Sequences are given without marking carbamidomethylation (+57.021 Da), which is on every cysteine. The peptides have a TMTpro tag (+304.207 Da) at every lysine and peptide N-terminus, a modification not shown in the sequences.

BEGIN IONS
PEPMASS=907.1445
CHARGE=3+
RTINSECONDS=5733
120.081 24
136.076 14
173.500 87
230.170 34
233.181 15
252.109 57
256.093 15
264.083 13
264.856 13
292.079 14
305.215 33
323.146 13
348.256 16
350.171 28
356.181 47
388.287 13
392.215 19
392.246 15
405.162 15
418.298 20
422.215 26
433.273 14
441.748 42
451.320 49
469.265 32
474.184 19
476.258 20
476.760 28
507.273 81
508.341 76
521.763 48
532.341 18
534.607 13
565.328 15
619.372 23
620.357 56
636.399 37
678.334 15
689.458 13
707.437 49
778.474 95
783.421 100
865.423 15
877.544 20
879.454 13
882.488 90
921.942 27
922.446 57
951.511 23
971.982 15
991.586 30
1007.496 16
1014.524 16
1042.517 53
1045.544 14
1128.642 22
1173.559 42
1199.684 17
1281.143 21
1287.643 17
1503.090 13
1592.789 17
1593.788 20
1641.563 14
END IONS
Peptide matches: {"SDIYVCMISFAHNVAAQGK": "99%"}
Molecular formula: C108[13C]14H193N27[15N]4O34S2
Calculated monoisotopic mass: 2718.4119 Da
Mass error: -0.1 ppm
Bond coverage: 16 of 18
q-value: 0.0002
Protein match: Rab GDP dissociation inhibitor beta (Gdi2, P50399)
Location: 330-348
Taxon: Rattus norvegicus
Peak identities: immonium F = 120.081 | immonium Y = 136.076 | internal HN = 252.109 | internal CM-CO = 264.083 | internal CM = 292.079 | cleaved tag = 305.215 | internal AHN = 323.146 | b1 = 392.246 | internal CMI = 405.162 | internal AHNV = 422.215 | y1 = 451.320 | b2 = 507.273 | y2 = 508.341 | y3-NH3 = 619.372 | b3 = 620.357 | y3 = 636.399 | y4 = 707.437 | y5 = 778.474 | b4 = 783.421 | y6 = 877.544 | b5 = 882.488 | b13²⁺ = 921.942 | b13²⁺ M+1 = 922.446 | y7 = 991.586 | a6 = 1014.524 | b6 = 1042.517 | y8 = 1128.642 | b7 = 1173.559 | y9 = 1199.684

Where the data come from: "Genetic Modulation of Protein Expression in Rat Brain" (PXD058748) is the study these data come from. This sample is of Rattus norvegicus origin. Experimental condition: material: whole brain. The digesting enzyme was trypsin. Acquired on Orbitrap Fusion with HCD.